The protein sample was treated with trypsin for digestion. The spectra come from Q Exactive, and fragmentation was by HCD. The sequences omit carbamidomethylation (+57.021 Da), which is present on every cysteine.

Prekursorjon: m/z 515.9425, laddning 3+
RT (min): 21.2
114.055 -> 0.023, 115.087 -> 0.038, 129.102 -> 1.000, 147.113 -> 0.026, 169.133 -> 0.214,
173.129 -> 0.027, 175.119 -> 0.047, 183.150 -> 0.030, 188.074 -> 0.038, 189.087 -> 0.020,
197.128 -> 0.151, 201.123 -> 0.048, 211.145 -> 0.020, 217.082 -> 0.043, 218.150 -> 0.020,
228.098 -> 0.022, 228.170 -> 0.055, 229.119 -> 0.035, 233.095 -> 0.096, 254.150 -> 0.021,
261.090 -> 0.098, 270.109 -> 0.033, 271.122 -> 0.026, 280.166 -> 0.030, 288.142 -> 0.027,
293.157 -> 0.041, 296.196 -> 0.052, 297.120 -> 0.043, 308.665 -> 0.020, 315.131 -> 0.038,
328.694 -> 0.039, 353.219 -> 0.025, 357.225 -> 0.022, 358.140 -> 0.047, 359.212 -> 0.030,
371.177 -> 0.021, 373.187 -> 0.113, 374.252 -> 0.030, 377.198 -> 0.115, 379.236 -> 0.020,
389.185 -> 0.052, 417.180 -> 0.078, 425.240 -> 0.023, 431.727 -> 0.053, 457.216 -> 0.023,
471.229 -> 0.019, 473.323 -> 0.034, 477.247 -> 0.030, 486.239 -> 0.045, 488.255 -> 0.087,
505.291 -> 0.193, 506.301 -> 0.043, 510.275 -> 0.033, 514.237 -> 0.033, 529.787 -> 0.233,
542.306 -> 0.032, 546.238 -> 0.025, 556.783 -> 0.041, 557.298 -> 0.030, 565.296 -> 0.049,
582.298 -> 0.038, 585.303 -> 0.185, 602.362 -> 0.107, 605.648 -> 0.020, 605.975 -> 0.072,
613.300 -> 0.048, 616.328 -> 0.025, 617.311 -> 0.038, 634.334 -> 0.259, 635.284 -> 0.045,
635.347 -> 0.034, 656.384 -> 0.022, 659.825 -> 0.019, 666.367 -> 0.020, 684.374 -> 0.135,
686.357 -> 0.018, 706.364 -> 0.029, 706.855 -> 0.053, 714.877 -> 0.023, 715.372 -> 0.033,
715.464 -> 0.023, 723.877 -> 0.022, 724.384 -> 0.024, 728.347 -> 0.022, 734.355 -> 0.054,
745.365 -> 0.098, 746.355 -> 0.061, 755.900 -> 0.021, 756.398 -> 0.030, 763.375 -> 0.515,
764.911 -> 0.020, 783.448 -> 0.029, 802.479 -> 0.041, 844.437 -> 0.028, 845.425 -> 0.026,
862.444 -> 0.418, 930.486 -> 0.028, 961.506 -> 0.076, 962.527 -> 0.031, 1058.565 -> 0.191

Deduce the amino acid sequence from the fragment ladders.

The precursor appears at m/z 515.9425 with charge 3+; its neutral mass is 1544.806 Da.

y ladder, read from the C-terminal end, beginning with water plus a proton (19.018):
y1 147.113: +128.095 = K
y2 218.150: +71.037 = A
y3 374.252: +156.102 = R
y4 505.291: +131.039 = M
y5 634.334: +129.043 = E
y6 763.375: +129.041 = E
y7 862.444: +99.069 = V
y8 961.506: +99.062 = V
y9 1058.565: +97.059 = P
Last y ion to whole peptide (MH+): 487.25 = a gap of unknown composition

From a start of one proton (1.007), the b ions read from the N-terminal end:
b2 228.170: +227.163 = a gap, perhaps K + V
b3 359.212: +131.042 = M
b4 488.255: +129.043 = E
b5 585.303: +97.048 = P
b6 684.374: +99.071 = V
b7 783.448: +99.074 = V

Together the steps give {227.163}MEPVVEEMRAK, with each open stretch written as its mass.

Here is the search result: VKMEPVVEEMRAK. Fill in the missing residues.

227.163 = VK (calculated 227.163)
Its calculated mass is 1544.805 Da, and the precursor gives 1544.806.

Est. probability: 99%
Peak annotations: 129.102: y1-H2O | 763.375: y6 | 862.444: y7 | 634.334: y5 | 529.787: y9++ | 169.133: PV-CO internal | 505.291: y4 | 1058.565: y9 | 585.303: b5 | 197.128: PV internal | 684.374: b6 | 373.187: y6-H2O++ | 261.090: ME internal | 745.365: y6-H2O | 233.095: ME-CO internal | 488.255: b4 | 961.506: y8 | 746.355: y6-NH3 | 228.170: b2 | 431.727: y7++ | 389.185: KME internal | 296.196: PVV internal | 201.123: y2-NH3 | 486.239: KMEP internal | 293.157: b5++ | 617.311: y5-NH3 | 229.119: VE internal | 359.212: b3 | 374.252: y3 | 783.448: b7 | 844.437: y7-H2O | 147.113: y1 | 845.425: y7-NH3 | 616.328: y5-H2O | 724.384: y12++ 13C | 425.240: EPVV internal | 714.877: y12-H2O++ | 357.225: y3-NH3 | 656.384: a6 | 723.877: y12++ | 371.177: KME-H2O internal | 211.145: b2-NH3 | 308.665: y5-H2O++ | 666.367: b6-H2O | 218.150: y2 | 471.229: b4-NH3 | 659.825: y11++